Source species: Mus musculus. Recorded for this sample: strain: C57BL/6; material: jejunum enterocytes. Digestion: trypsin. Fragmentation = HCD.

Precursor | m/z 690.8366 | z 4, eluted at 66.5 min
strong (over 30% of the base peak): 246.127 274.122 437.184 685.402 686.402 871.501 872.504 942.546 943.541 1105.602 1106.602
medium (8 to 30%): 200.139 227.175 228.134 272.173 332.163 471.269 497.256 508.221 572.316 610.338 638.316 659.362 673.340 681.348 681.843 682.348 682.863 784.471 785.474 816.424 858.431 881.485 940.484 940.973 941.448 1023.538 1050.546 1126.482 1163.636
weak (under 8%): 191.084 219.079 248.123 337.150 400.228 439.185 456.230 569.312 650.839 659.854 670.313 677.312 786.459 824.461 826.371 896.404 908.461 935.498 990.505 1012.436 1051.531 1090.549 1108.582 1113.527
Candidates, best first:
#1 AVSGGYSC(+57.02)VTM(+15.99)GGDHSLAIGTIIGH(+57.02)AR, long shot
Peak assignments: 940.48 = y18++, 610.34 = y5, 816.42 = y16++, 497.26 = y4, 881.49 = y8, 908.46 = y18-CH4SO++, 824.46 = y7, 1113.53 = y21++